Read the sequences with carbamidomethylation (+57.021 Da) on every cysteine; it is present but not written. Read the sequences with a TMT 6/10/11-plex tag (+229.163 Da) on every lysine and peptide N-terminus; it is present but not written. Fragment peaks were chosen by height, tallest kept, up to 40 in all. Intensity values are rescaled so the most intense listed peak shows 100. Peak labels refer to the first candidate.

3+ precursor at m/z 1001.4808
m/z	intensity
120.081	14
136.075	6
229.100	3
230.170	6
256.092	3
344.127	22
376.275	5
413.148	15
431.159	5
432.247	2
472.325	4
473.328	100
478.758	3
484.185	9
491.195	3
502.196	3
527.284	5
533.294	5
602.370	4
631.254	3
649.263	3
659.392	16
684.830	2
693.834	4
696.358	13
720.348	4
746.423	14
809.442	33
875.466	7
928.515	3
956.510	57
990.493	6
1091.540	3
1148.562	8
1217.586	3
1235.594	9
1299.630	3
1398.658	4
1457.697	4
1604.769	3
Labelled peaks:
376.28: y1
473.33: y2
602.37: y3
659.39: y4
746.42: y5
875.47: y6
990.49: y7
1091.54: y8
1148.56: y9
1235.59: y10
1398.66: y11
432.25: b2
533.29: b3
696.36: b4
809.44: b5
956.51: b6
1299.63: b9
1457.70: b11
1604.77: b12
1217.59: y10-H2O
928.52: a6
229.10: internal PM
344.13: internal PMD
431.16: internal PMDS
491.20: internal FPMD
502.20: internal PMDSA
649.26: internal PMDSAF
120.08: F immonium
136.08: Y immonium
230.17: cleaved tag
Leading candidate: MATYIFPMDSAFYSGTDESGEPK
Match probability: 0.99
Modifications: only the fixed ones
Chemical formula: C129[13C]8H202N26[15N]2O43S2
Monoisotopic mass: 3001.4131 Da
Precursor mass error: +2.5 ppm
Matched intensity: 88%
Backbone bonds with an ion: 18 of 22
Protein match: ABC transporter substrate-binding protein (DQK91_19555, A0A6P1ZEQ2)
Residues: 148-170
Organism: Oceanidesulfovibrio marinus

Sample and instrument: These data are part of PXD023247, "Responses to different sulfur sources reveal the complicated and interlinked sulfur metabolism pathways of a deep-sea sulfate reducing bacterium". The sample analysed here came from Oceanidesulfovibrio marinus. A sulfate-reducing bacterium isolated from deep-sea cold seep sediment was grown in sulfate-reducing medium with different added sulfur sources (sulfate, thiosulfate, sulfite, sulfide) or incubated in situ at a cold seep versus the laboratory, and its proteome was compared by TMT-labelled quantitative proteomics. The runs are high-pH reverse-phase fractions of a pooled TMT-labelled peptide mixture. Sample conditions: run type: fraction series; strain: CS1; material: cells. Peptides were generated by digestion with trypsin. Instrument and fragmentation method: Q Exactive Plus, HCD.